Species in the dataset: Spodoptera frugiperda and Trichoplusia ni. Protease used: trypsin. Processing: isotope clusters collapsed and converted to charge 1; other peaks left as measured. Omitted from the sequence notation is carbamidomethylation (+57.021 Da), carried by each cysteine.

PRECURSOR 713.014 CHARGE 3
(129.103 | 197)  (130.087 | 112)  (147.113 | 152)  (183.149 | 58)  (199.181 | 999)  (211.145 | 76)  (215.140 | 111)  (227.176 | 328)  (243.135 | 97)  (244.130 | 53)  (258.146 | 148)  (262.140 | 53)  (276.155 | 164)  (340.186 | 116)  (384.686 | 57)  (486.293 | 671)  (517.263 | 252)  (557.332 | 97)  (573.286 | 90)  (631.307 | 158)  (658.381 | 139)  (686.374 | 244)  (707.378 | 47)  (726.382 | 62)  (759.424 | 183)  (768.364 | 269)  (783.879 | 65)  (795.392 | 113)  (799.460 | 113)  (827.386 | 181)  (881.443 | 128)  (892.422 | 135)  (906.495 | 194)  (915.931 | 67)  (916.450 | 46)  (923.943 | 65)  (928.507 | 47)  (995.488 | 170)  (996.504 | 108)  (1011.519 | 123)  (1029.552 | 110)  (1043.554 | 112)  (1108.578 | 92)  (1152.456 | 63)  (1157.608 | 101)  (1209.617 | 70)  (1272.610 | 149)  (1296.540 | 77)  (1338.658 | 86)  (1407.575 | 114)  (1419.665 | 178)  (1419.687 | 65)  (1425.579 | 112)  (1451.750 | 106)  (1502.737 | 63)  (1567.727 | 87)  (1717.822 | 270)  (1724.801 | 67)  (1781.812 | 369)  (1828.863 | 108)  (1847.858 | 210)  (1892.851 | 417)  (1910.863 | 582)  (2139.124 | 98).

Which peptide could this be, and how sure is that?
LLEGASFM(+15.99)DNHFTTAPLEK
Confidence: confident, 99%
Competing matches: nothing close

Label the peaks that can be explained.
{"y1 +K": 147.11, "y2 +E": 276.16, "y4 +PL": 486.29, "y5 +A": 557.33, "y6 +T": 658.38, "y7 +T": 759.42, "y8 +F": 906.50, "y9 +H": 1043.55, "y10 +N": 1157.61, "y11 +D": 1272.61, "y12 +M(+15.99)": 1419.67, "y13++ +F": 783.88, "y14++ +S": 827.39, "y15 +A": 1724.80, "y16 +G": 1781.81, "y17 +E": 1910.86, "b2 +LL": 227.18, "y1-H2O": 129.10, "y1-NH3": 130.09, "y2-H2O": 258.15, "y13-CH4SO": 1502.74, "y16-CH4SO": 1717.82, "y17-H2O": 1892.85, "b9-CH4SO": 916.45, "a2": 199.18, "int PL-CO": 183.15, "int PL": 211.15, "int LE-CO": 215.14, "int LE": 243.14, "int PLE": 340.19}

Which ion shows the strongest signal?
The ion a2 gives the peak at m/z 199.181; it corresponds to the first 2 residues (LL), charge 1+, minus CO.

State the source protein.
Glucose-6-phosphate isomerase (LOC113494316, A0A7E5VJE9, Trichoplusia ni), residues 299 to 317; the same sequence is also encoded elsewhere (other genes: 1).